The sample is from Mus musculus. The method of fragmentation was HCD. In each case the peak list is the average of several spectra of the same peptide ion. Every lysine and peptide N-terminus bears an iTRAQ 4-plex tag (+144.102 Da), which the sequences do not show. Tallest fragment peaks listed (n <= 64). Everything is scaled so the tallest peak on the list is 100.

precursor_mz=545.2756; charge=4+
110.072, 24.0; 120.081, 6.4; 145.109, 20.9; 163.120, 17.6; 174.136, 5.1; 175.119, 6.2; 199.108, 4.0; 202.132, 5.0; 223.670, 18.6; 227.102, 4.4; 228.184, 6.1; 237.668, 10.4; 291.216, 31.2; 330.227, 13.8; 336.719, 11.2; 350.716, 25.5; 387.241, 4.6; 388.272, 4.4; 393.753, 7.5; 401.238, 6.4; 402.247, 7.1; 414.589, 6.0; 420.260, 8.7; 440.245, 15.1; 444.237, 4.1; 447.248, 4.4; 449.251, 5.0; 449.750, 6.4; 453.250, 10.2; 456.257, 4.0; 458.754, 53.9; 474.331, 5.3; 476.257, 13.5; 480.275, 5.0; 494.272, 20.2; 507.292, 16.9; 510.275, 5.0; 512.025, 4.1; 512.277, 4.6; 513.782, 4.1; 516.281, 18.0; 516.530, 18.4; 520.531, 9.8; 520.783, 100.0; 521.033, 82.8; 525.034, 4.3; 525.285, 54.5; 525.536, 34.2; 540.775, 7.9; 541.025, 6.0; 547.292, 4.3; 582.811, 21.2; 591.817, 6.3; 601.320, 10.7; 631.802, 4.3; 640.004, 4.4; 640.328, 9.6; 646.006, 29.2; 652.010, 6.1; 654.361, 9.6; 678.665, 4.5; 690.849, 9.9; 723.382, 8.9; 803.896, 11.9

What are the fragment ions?
120.081 F immonium
145.109 whole tag
174.136 a1
199.108 PE-CO internal
202.132 b1
227.102 PE internal
237.668 b2^2
291.216 y1
350.716 b4^2
401.238 b5^2
402.247 y2-H2O
420.260 y2
440.245 y6-H3PO4^2
449.750 b6-H2O^2
453.250 b10^3
458.754 b6^2
474.331 b2
494.272 b7^2
507.292 y3
520.783 parent-H3PO4^4
521.033 parent-H3PO4^4 isotope
540.775 parent-H2O^4
541.025 parent-NH3^4
547.292 y8-H3PO4^2
582.811 y9-H3PO4^2
601.320 b9^2
631.802 y9^2
640.328 y10-H3PO4^2
654.361 y4
690.849 y11-H3PO4^2
723.382 y5-H3PO4
803.896 y13-H3PO4^2

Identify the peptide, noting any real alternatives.
* GKPETDAVDRS[+79.9663]FSEK	98%

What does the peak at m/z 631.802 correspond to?
The peak at m/z 631.802 is y9^2: the last 9 residues (AVDRSFSEK), charge 2+.

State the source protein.
Tight junction protein 1 (Tjp1, P39447), residues 1401 to 1415.

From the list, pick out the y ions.
y1, y2, y3, y4 and y9.

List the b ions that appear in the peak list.
b1, b2, b4, b5, b6, b7, b9 and b10.